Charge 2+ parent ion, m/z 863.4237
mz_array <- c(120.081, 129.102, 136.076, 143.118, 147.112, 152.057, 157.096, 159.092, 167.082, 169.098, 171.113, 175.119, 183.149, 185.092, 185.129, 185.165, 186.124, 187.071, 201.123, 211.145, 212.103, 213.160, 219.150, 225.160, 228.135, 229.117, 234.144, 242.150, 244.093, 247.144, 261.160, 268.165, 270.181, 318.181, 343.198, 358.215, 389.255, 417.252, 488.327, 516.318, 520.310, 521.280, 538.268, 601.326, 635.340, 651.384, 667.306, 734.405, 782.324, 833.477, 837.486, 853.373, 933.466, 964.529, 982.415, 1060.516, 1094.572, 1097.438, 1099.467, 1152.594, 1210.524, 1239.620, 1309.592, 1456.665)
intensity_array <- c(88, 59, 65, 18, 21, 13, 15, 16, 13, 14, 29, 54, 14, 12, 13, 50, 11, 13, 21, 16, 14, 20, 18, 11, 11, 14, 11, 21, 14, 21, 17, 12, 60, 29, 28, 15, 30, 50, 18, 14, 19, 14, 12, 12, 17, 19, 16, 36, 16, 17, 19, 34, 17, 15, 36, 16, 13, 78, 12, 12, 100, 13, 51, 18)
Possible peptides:
  VGLFVLDEADEM(diox)LSR (confidence 85%)
PTMs: dioxidation on M12; Monoisotopic mass: 1724.8291 Da; Share of listed intensity explained: 60%; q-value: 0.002; Source protein: RNA helicase (EIF4A, D7FQL1); Protein's organism: Ectocarpus siliculosus; Measured neutral mass: 1724.833 Da; Stretches of unproven order: V1-G2, A9-D10, M12-S14
Ion assignments:
120.081: immonium F
129.102: a2
143.118: GL-CO internal
157.096: b2
171.113: GL internal
175.119: y1
185.165: VL-CO internal
187.071: AD internal
201.123: LS internal
213.160: VL internal
219.150: FV-CO internal
229.117: LD internal
247.144: FV internal
261.160: LF internal
270.181: b3
318.181: GLF internal
389.255: a4
417.252: b4
516.318: b5
538.268: y4
667.306: y5
853.373: y7
982.415: y8
1097.438: y9
1210.524: y10
1309.592: y11
1456.665: y12

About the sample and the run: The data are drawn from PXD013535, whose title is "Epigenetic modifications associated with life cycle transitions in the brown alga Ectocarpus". The analysed material came from Ectocarpus siliculosus. Sample details: strain: Ec32; material: histones from isolated nuclei; extract: acid-extracted histones, SDS-PAGE gel band, protease digest. Proteolysis was carried out with trypsin. Acquired on Q Exactive HF-X with HCD.